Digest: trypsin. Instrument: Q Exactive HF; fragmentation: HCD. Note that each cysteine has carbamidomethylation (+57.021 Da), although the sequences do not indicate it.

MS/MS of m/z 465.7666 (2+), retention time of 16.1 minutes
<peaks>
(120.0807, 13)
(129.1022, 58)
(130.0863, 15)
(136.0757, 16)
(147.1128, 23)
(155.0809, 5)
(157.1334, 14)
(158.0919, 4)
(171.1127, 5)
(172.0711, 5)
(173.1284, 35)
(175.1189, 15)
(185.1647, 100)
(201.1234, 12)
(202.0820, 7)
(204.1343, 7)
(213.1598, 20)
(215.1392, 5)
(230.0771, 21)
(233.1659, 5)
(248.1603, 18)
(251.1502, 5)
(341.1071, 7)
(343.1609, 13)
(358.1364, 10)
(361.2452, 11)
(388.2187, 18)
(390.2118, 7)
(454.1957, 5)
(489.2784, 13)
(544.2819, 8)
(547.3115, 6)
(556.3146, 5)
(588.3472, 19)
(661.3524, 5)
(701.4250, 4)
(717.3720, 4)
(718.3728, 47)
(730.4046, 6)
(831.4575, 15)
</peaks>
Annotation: y(1)+ (147.1128), y(2)+ (248.1603), y(3)+ (361.2452), y(5)+ (547.3115), y(6)+ (661.3524), y(7)+ (718.3728), y(8)+ (831.4575), b(2)+ (213.1598), y(1)-H2O+ (129.1022), y(1)-NH3+ (130.0863), a(2)+ (185.1647), internal LG (171.1127), internal GN (172.0711), internal IT (215.1392), internal GNGE (358.1364)
ID: VLGNGEITK, very strong
Elemental formula: C40H71N11O14; Theoretical neutral mass: 929.5182 Da; Cleavages seen: 7 of 8